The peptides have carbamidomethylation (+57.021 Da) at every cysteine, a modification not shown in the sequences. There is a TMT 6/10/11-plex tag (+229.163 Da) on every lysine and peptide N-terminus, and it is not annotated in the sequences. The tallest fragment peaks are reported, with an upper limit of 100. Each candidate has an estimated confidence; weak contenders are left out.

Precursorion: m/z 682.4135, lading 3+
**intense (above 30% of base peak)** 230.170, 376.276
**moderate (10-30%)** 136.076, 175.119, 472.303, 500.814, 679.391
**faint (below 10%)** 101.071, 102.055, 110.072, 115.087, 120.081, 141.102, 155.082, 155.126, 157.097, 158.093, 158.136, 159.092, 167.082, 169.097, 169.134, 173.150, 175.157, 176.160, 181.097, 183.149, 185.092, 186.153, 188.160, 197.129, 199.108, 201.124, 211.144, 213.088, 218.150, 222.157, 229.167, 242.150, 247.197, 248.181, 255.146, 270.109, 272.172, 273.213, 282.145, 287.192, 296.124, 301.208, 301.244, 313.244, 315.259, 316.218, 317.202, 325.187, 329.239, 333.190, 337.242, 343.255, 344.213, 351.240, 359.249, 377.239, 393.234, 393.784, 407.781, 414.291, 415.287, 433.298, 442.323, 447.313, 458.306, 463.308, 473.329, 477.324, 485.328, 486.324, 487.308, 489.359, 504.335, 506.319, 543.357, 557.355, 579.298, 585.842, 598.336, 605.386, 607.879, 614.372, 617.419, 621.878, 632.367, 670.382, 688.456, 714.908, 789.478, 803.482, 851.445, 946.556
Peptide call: NKLEGLEDALQK
ID confidence: almost certain
Not ruled out: none found
Modified residues: only the fixed ones; Chemical formula: C82[13C]12H160N19[15N]3O27; Intensity explained: 48%; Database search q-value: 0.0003; Observed mass: 2044.219 Da; Residues the ladder does not order: none
Fragment annotation:
* 101.071 = imm Q
* 102.055 = imm E
* 230.170 = intact tag
* 316.218 = a1
* 344.213 = b1
* 351.240 = b2 2+
* 359.249 = y1-NH3
* 376.276 = y1
* 407.781 = b3 2+
* 472.303 = b4 2+
* 486.324 = y2-H2O
* 487.308 = y2-NH3
* 500.814 = b5 2+
* 504.335 = y2
* 557.355 = b6 2+
* 617.419 = y3
* 621.878 = b7 2+
* 670.382 = b8-H2O 2+
* 679.391 = b8 2+
* 688.456 = y4
* 714.908 = b9 2+
* 803.482 = y5

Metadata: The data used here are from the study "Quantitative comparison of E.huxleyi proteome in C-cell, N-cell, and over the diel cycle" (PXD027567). The analysed material came from Emiliania huxleyi. Digestion: trypsin. Instrument: Q Exactive HF, HCD.